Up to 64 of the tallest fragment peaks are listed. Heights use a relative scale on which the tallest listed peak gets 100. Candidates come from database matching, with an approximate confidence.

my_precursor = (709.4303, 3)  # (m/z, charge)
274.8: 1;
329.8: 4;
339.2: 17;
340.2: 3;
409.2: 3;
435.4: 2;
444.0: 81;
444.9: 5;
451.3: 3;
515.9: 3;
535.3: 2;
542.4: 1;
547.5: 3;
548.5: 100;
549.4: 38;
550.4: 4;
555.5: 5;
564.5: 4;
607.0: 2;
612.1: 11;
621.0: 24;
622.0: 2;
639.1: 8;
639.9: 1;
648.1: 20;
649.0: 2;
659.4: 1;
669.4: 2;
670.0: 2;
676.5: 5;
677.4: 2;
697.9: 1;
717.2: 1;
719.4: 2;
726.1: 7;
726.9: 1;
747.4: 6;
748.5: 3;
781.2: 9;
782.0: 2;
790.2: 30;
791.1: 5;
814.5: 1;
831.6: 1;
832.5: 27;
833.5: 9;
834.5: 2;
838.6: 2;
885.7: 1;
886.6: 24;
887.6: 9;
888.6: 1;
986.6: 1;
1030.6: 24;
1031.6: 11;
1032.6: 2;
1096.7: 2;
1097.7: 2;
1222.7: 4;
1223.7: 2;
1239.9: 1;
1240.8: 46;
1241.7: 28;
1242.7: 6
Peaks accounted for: 548.5 (y2), 444.0 (y5²⁺), 1240.8 (b9), 549.4 (y2 iso1), 790.2 (b12²⁺), 1241.7 (b9 iso1), 832.5 (b5), 1030.6 (b7), 886.6 (y5), 621.0 (b9²⁺), 648.1 (y9²⁺), 339.2 (y3²⁺), 1031.6 (b7 iso1), 612.1 (b9-H2O²⁺), 781.2 (b12-H2O²⁺), 887.6 (y5 iso1), 833.5 (b5 iso1), 639.1 (y9-H2O²⁺), 726.1 (b11²⁺), 676.5 (y3), 555.5 (b8-H2O²⁺), 1222.7 (b9-H2O), 564.5 (b8²⁺), 451.3 (y1), 515.9 (b7²⁺), 1096.7 (y7), 677.4 (y3 iso1), 1223.7 (b9-H2O iso1), 1097.7 (y7 iso1)
Peptide: [TMTpro]-ETPSLPTPIPLQPK[TMTpro], probability 99%
Precursor error: +2.2 ppm; Bonds covered: 7 of 13; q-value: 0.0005; Protein match: Cyclic nucleotide-gated channel beta-1 (CNGB1, Q14028); Location: 211-224; Taxon: Homo sapiens; Observed mass: 2125.269 Da

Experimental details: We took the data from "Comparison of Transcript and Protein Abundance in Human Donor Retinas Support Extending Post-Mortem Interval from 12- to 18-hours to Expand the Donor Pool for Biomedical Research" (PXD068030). Species: Homo sapiens. The study tested whether extending the post-mortem interval from 12 to 18 hours changes transcript and protein abundance in human donor retinas. Paired eyes from 7 donors were used: the right eye retina was preserved at 12 hours and the left eye at 18 hours. Proteins were measured by TMTpro 16-plex quantitative proteomics, with all samples in one multiplex split into high-pH fractions. Sample details: material: retina (macular punch inferior to fovea); mixed in multiplex: post-mortem interval 12 h and 18 h, 7 donors; fraction: high pH fraction 30% acetonitrile. Enzymatic digestion was performed using trypsin. These are CID spectra acquired on Orbitrap Eclipse. Low-resolution MS/MS; allow 0.5 m/z on fragment masses.